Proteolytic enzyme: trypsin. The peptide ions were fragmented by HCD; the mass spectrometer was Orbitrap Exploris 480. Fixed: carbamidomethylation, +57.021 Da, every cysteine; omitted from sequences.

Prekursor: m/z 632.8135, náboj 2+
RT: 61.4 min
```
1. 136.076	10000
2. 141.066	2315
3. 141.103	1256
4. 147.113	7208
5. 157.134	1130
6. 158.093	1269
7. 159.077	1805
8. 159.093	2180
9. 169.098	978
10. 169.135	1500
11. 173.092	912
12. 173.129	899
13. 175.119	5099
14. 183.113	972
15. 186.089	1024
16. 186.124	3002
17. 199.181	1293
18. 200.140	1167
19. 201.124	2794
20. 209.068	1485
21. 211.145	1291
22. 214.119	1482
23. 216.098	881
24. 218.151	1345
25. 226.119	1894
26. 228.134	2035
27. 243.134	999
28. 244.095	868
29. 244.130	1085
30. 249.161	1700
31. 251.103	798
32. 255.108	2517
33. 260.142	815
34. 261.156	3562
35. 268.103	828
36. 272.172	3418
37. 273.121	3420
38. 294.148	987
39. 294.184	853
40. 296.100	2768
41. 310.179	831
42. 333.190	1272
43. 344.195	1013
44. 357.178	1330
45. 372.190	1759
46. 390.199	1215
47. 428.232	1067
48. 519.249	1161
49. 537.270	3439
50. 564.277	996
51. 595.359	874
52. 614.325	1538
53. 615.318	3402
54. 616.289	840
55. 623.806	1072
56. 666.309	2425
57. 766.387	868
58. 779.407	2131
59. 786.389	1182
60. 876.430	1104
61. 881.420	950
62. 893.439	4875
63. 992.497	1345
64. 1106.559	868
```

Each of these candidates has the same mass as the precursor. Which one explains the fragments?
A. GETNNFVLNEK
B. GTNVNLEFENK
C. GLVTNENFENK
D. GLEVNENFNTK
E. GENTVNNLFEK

B, GTNVNLEFENK.

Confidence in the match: 99%
Fragment matches: 147.113 (y1) | 893.439 (y7) | 261.156 (y2) | 537.270 (y4) | 273.121 (b3) | 255.108 (b3-H2O) | 666.309 (y5) | 141.066 (b2-H2O) | 779.407 (y6) | 159.077 (b2) | 372.190 (b4) | 992.497 (y8) | 357.178 (int(NLE)) | 390.199 (y3) | 519.249 (int(LEFE)) | 244.130 (y2-NH3) | 623.806 (precursor-H2O++) | 344.195 (a4) | 1106.559 (y9)